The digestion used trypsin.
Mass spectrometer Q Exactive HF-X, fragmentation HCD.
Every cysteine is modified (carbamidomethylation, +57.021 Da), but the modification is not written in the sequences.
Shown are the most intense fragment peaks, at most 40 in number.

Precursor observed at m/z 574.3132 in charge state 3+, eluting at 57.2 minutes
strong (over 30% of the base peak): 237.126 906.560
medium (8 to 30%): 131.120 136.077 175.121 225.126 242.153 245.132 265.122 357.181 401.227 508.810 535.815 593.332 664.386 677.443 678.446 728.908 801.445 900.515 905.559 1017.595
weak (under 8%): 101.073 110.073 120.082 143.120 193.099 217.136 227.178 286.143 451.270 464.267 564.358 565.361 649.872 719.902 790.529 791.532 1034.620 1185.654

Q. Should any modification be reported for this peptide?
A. The answer is no.

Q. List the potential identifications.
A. TYGTIDGLVHSIAFAR [confident]

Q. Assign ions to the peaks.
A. 237.126 a2, 801.445 y7, 728.908 y14++, 136.077 imm. Y, 664.386 y6, 265.122 b2, 900.515 y8, 593.332 y11++, 535.815 y10++, 175.121 y1, 401.227 y7++, 649.872 y12++, 719.902 y14-H2O++, 1185.654 y11, 464.267 y4, 110.073 imm. H, 120.082 imm. F, 286.143 internal-IDG

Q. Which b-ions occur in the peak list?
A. b2.

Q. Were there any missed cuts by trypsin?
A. Missed cleavages: none.

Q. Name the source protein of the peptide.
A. Enoyl-[acyl-carrier-protein] reductase [NADH] (fabI, A0AAW9JY40, Carnobacterium maltaromaticum), residues 80 to 95.

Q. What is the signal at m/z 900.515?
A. The identity of the m/z 900.515 peak is y8: the last 8 residues (VHSIAFAR), charge 1+.